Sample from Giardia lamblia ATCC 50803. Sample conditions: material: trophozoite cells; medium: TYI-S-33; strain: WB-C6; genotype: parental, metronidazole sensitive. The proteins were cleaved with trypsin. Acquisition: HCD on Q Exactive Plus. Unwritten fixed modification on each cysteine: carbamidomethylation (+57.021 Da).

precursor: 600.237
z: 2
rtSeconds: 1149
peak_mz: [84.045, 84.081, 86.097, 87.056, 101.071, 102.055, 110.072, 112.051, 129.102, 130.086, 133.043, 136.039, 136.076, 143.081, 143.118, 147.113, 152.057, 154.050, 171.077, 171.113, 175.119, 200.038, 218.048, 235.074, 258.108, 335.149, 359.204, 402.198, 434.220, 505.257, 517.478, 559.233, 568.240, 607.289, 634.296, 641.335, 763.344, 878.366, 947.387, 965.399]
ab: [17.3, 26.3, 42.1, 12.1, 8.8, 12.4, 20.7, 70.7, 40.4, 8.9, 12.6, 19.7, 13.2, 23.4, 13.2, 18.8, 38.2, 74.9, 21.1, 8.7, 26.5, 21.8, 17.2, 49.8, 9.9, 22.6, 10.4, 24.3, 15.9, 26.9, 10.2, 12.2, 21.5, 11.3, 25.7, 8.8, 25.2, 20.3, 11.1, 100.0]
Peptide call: SM(+15.99)SDEEAVCR
Posterior probability: 99%
Monoisotopic mass: 1198.4594 Da; Measured neutral mass: 1198.459 Da; Order not fixed by the main ion series: S1-M2
Explained peaks: y8 = 965.399 | b2 = 235.074 | y4 = 505.257 | y1 = 175.119 | y5 = 634.296 | y6 = 763.344 | y2 = 335.149 | precursor-64^2 = 568.240 | b2-64 = 171.077 | y7 = 878.366 | imm E-18 = 84.045 | y3 = 434.220 | imm C(cam) = 133.043 | imm E = 102.055 | y8-18 = 947.387 | b3-64 = 258.108